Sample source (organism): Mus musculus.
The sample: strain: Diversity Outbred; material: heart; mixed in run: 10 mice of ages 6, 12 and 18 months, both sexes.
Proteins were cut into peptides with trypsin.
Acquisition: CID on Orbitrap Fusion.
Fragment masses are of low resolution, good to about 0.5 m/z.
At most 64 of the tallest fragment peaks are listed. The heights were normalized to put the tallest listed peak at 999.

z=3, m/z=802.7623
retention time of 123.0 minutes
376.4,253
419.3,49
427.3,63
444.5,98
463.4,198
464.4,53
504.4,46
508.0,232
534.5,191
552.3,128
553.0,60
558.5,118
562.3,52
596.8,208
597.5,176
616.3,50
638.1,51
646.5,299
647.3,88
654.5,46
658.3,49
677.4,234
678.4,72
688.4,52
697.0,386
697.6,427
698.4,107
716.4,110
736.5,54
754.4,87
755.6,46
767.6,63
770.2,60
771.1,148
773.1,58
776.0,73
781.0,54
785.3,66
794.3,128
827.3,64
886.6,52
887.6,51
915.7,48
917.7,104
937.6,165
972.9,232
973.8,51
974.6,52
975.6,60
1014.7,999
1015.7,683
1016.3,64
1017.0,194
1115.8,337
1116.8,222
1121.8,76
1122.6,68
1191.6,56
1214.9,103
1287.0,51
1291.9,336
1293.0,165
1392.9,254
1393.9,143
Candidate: (tmt)-GGVSM(ox)PLSFAVTPYGYASK(tmt)
How sure: high
Runners-up: none close
Mods: a TMT 6/10/11-plex tag on the N-terminus, oxidation on M5 and a TMT 6/10/11-plex tag on K19
Chemical formula: C105[13C]8H174N22[15N]2O31S
Precursor mass error: -2.3 ppm
Share of listed intensity explained: 73%
Cleavages seen: 13 of 18
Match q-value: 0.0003
From protein: Myomesin-1 (Myom1, Q62234)
Protein positions: 364-382
Species: Mus musculus
Observed mass: 2405.265 Da
What each peak is:
376.4,253 "y1"
419.3,49 "?"
427.3,63 "?"
444.5,98 "b7++"
463.4,198 "y2"
464.4,53 "y2 isotope"
504.4,46 "?"
508.0,232 "y7++"
534.5,191 "y3"
552.3,128 "?"
553.0,60 "?"
558.5,118 "y8++"
562.3,52 "?"
596.8,208 "b10++"
597.5,176 "?"
616.3,50 "?"
638.1,51 "?"
646.5,299 "b11++"
647.3,88 "?"
654.5,46 "?"
658.3,49 "?"
677.4,234 "b5"
678.4,72 "b5 isotope"
688.4,52 "?"
697.0,386 "b12++"
697.6,427 "y4"
698.4,107 "?"
716.4,110 "?"
736.5,54 "?"
754.4,87 "y5"
755.6,46 "y5 isotope"
767.6,63 "?"
770.2,60 "?"
771.1,148 "?"
773.1,58 "?"
776.0,73 "?"
781.0,54 "?"
785.3,66 "?"
794.3,128 "?"
827.3,64 "b14++"
886.6,52 "?"
887.6,51 "?"
915.7,48 "?"
917.7,104 "y6"
937.6,165 "?"
972.9,232 "b17++"
973.8,51 "?"
974.6,52 "b8"
975.6,60 "?"
1014.7,999 "y7"
1015.7,683 "y7 isotope"
1016.3,64 "b18++"
1017.0,194 "?"
1115.8,337 "y8"
1116.8,222 "y8 isotope"
1121.8,76 "b9"
1122.6,68 "b9 isotope"
1191.6,56 "?"
1214.9,103 "y9"
1287.0,51 "?"
1291.9,336 "b11"
1293.0,165 "b11 isotope"
1392.9,254 "b12"
1393.9,143 "b12 isotope"